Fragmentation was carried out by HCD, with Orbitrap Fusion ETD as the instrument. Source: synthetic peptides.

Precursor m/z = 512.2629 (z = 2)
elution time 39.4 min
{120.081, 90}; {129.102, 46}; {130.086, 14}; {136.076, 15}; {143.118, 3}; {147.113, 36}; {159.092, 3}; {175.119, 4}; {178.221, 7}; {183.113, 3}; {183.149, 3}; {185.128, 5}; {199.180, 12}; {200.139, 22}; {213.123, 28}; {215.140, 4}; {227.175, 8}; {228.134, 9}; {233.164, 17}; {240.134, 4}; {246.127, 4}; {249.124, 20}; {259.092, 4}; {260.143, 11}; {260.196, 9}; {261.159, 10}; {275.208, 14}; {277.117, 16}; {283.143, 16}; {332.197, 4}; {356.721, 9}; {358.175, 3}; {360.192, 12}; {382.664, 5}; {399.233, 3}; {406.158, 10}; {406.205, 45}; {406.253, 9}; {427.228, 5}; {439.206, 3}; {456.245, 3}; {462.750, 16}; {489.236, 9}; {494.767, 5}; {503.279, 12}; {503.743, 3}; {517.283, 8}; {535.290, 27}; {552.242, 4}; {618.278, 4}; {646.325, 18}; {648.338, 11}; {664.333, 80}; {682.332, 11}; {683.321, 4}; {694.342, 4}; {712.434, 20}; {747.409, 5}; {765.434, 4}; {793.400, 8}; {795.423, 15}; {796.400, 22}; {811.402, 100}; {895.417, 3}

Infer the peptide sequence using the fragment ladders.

The 2+ precursor at m/z 512.2629 corresponds to a neutral mass of 1022.511 Da.

y ladder from the C-terminus, baseline water + proton = 19.018:
y1 147.113: +128.095 = K
y2 275.208: +128.095 = K
y3 406.253: +131.045 = M
y4 535.290: +129.037 = E
y5 664.333: +129.043 = E
y6 811.402: +147.069 = F
Taking the last y ion from MH+ leaves 212.12 = residues not identified by this step

We read the b series from the N-terminus, starting from a proton (1.007):
b? 213.123: +212.116 = residues not identified by this step
b? 360.192: +147.069 = F
b? 489.236: +129.044 = E
b? 618.278: +129.042 = E
MH+ - H2O - last b ion: 387.23 = residues not identified by this step

The steps fix {212.116}FEEMKK, where a mass stands for residues that they leave open.

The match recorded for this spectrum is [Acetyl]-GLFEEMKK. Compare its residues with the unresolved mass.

[Acetyl]-GL weighs 212.116, for the gap of 212.116.
Its calculated mass is 1022.511 Da, and the precursor gives 1022.511.

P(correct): 90%
Ion assignments:
immonium F 120.081
y1-H2O 129.102
y1-NH3 130.086
y1 147.113
a2 185.128
b2 213.123
LF-CO internal 233.164
FE-CO internal 249.124
EE internal 259.092
MK internal 260.143
LF internal 261.159
y2 275.208
FE internal 277.117
a3 332.197
b3 360.192
y6++ 406.205
y3 406.253
b7++ 439.206
y7++ 462.750
b4 489.236
y4-H2O 517.283
y4 535.290
b5 618.278
y5-H2O 646.325
y5 664.333
y6 811.402